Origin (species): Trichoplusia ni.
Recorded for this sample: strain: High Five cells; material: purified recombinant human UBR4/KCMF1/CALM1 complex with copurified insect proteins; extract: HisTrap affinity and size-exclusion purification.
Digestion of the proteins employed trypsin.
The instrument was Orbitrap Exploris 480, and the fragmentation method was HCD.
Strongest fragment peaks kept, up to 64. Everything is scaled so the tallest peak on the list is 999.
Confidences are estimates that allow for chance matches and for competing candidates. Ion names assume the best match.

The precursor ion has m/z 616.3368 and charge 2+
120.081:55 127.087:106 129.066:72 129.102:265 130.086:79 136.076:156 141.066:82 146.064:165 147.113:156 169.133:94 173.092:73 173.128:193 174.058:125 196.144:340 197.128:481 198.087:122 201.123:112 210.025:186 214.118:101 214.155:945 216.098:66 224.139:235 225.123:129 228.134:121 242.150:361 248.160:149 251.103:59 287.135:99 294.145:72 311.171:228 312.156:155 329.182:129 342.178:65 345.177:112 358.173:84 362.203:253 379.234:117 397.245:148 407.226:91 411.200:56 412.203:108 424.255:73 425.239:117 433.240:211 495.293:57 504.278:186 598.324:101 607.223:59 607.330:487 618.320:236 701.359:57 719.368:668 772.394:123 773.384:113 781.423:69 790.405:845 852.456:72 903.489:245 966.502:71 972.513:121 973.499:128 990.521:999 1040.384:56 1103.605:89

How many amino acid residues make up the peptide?
12 residues.

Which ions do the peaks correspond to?
147.113 → y1
248.160 → y2
362.203 → y3
433.240 → y4
504.278 → y5
618.320 → y6
719.368 → y7
790.405 → y8
903.489 → y9
990.521 → y10
1103.605 → y11
242.150 → b2
329.182 → b3
129.102 → y1-H2O
130.086 → y1-NH3
345.177 → y3-NH3
701.359 → y7-H2O
772.394 → y8-H2O
773.384 → y8-NH3
972.513 → y10-H2O
973.499 → y10-NH3
224.139 → b2-H2O
225.123 → b2-NH3
311.171 → b3-H2O
312.156 → b3-NH3
424.255 → b4-H2O
425.239 → b4-NH3
495.293 → b5-H2O
781.423 → b8-H2O
852.456 → b9-H2O
966.502 → b10-H2O
214.155 → a2
607.330 → prec-H2O 2+
173.092 → AT internal
173.128 → LS-CO internal
198.087 → TN-H2O internal
201.123 → LS internal
216.098 → TN internal
287.135 → ATN internal
358.173 → ATNA internal

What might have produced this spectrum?
QLSLATNAANTK
Certainty: 99%